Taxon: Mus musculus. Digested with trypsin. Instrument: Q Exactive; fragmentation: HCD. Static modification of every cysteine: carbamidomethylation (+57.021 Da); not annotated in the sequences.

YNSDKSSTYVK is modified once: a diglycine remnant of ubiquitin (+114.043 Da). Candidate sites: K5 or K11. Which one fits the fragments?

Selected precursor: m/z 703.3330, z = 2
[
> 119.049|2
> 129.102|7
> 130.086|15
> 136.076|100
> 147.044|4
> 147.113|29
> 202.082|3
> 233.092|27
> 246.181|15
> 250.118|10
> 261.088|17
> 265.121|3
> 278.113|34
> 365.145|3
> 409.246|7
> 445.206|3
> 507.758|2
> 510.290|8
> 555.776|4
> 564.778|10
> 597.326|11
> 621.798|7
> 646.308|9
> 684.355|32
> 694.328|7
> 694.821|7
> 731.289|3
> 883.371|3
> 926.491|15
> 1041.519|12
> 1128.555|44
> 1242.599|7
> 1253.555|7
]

The site is K5, and the peptide is written YNSDK[+114.0429]SSTYVK. Ion(s) y1 at 147.113, y2 at 246.181 and y6 at 684.355: match for K5, no match for K11.

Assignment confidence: 99%
Annotated peaks: {"129.102": "y1-H2O", "130.086": "y1-NH3", "136.076": "immonium Y", "147.113": "y1", "202.082": "int NS", "246.181": "y2", "250.118": "a2", "261.088": "b2-NH3", "278.113": "b2", "365.145": "b3", "409.246": "y3", "445.206": "int SDK[+114.0429]", "510.290": "y4", "555.776": "y9-H2O++", "564.778": "y9++", "597.326": "y5", "621.798": "y10++", "684.355": "y6", "694.328": "precursor-H2O++", "694.821": "precursor-NH3++", "926.491": "y7", "1041.519": "y8", "1128.555": "y9", "1242.599": "y10"}